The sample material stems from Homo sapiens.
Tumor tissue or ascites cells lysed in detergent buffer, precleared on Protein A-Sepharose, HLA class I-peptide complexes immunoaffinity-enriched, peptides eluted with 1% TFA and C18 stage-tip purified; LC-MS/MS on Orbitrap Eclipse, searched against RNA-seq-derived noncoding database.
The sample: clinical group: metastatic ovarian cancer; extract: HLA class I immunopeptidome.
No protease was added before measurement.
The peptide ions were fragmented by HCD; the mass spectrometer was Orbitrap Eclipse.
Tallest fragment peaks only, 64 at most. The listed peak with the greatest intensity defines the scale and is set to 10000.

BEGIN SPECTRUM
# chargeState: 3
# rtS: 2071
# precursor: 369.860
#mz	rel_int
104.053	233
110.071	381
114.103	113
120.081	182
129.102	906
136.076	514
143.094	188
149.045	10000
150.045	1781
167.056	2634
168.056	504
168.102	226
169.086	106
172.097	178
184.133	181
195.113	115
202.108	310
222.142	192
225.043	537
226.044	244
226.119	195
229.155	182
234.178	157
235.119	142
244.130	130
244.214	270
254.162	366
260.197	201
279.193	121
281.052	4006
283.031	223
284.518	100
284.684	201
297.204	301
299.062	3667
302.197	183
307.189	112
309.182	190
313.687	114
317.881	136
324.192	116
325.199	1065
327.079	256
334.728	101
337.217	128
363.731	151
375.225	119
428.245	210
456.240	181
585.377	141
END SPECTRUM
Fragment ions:
y2 +KL	260.20
y3 +D	375.23
b2 +RP	254.16
b3 +A	325.20
b4 +M	456.24
b3-H2O	307.19
a3	297.20
a4	428.25
imm. M	104.05
imm. Y	136.08
Call: RPAMNYDKL
Probability correct: 0.90
Runners-up: none found
Modifications: none | Chemical formula: C48H78N14O14S | Theoretical neutral mass: 1106.5543 Da | Bonds covered: 5 of 8 | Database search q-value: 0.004 | Residues the ladder does not order: R1-P2, N5-Y6, K8-L9